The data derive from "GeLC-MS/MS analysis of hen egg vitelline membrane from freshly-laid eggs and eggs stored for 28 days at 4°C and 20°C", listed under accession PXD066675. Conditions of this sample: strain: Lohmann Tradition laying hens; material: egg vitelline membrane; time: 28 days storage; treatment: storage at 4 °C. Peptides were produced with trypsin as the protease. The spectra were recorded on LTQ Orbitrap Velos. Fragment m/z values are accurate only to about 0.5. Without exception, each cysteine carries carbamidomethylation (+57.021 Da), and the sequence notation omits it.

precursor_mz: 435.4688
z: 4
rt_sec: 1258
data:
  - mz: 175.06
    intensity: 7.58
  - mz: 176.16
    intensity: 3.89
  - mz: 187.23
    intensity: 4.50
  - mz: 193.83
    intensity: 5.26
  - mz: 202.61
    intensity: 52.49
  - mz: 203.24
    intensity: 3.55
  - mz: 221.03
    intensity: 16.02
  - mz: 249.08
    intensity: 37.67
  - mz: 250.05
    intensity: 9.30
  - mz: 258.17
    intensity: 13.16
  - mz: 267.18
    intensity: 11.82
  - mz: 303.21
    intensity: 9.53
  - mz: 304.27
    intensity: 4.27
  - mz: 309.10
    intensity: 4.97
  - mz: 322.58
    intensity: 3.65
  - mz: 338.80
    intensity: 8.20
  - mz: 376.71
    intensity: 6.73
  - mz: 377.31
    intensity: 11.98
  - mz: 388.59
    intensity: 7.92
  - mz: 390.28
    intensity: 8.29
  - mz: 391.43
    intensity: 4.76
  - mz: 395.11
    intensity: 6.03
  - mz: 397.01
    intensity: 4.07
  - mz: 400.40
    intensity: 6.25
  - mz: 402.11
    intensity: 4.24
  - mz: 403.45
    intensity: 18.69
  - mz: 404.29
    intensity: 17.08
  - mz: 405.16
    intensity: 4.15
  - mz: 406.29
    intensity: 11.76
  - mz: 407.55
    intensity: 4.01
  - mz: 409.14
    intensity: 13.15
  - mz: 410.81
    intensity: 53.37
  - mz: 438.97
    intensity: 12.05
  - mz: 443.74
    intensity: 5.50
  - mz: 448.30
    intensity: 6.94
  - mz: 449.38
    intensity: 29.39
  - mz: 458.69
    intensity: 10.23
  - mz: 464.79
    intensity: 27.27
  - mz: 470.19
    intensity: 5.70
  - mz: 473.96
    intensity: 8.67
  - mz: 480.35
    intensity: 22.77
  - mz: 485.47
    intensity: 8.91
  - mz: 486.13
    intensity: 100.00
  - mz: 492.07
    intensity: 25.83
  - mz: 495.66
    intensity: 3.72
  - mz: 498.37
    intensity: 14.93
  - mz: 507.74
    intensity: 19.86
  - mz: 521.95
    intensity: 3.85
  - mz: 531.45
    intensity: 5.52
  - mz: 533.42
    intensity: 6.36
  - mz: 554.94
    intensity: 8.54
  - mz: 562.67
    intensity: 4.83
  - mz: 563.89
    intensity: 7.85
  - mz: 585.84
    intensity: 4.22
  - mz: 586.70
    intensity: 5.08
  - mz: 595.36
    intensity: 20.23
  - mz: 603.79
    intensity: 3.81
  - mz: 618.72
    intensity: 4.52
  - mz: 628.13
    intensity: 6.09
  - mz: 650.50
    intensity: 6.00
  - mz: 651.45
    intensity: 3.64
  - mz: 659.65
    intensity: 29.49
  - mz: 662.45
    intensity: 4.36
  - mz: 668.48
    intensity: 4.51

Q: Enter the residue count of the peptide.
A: Length: 14 residues.

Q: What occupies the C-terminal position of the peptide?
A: R, that is, arginine.

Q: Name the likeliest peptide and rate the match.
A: EHQAM(ox)LHTLEETKR
Confidence in the match: 0.99

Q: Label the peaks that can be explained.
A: y1 = 175.06, y3^2 = 202.61, b2-H2O = 249.08, b2 = 267.18, y2 = 303.21, y8^3 = 338.80, b3 = 395.11, y7^2 = 438.97, y8^2 = 507.74, y4 = 533.42, y9^2 = 563.89, y5 = 662.45